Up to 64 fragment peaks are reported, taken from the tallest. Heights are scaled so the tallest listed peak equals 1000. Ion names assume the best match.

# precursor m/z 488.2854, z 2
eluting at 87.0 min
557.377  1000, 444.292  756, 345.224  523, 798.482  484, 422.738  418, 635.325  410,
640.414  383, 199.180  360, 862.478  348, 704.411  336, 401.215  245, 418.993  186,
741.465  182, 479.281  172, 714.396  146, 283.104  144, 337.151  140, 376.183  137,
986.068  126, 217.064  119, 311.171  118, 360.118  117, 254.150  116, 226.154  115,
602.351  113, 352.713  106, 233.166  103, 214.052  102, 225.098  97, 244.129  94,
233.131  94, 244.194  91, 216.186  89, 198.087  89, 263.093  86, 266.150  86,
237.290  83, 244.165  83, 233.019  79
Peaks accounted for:
- 557.377: y5
- 444.292: y4
- 345.224: y3
- 798.482: y8-CH4SO
- 422.738: y8-H2O 2+
- 640.414: y6-CH4SO
- 862.478: y8
- 704.411: y6
- 741.465: y7-CH4SO
- 479.281: precursor-H2O 2+
- 254.150: b3-H2O
- 352.713: y6 2+
- 244.165: a3
Proposed sequence: LGTM(+15.99)LVAVR, near certain, 99%
Formula: C42H78N12O12S
Monoisotopic mass: 974.5583 Da
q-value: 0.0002
Observed mass: 974.556 Da
Residues whose order the peaks leave open: G2-T3, A7-R9

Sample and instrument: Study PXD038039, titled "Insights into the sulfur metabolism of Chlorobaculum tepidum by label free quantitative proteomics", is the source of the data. Species of origin: Chlorobaculum tepidum TLS. The sample: material: whole cell lysate; time: 40 hours post incubation. Proteolysis: trypsin. These are HCD spectra.